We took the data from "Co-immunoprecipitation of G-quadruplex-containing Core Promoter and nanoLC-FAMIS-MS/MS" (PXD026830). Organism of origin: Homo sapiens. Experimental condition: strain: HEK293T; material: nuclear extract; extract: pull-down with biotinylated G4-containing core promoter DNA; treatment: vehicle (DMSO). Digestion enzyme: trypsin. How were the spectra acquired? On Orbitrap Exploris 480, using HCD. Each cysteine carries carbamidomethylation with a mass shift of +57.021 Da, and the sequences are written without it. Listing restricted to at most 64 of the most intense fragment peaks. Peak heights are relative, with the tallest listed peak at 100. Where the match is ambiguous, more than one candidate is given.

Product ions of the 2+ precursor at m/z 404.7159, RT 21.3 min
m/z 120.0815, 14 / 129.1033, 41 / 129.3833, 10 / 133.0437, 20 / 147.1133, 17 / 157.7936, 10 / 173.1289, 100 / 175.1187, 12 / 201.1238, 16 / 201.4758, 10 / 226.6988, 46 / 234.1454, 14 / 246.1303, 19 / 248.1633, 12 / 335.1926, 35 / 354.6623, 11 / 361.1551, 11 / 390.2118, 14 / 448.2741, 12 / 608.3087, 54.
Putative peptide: SLCISTK
Match confidence: 0.99
Modifications: only the fixed ones
Elemental formula: C33H61N9O12S
Error: +1.5 ppm
Bonds covered: 5 of 6
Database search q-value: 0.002
Source protein: Poly [ADP-ribose] polymerase 1 (PARP1, P09874)
Position in protein: 427-433
Marked peaks:
m/z 120.0815, 14 (?) / 129.1033, 41 (y1-H2O) / 129.3833, 10 (?) / 133.0437, 20 (immonium C(cam)) / 147.1133, 17 (y1) / 157.7936, 10 (?) / 173.1289, 100 (a2) / 175.1187, 12 (?) / 201.1238, 16 (b2) / 201.4758, 10 (?) / 226.6988, 46 (?) / 234.1454, 14 (?) / 246.1303, 19 (?) / 248.1633, 12 (y2) / 335.1926, 35 (y3) / 354.6623, 11 (?) / 361.1551, 11 (b3) / 390.2118, 14 (?) / 448.2741, 12 (y4) / 608.3087, 54 (y5).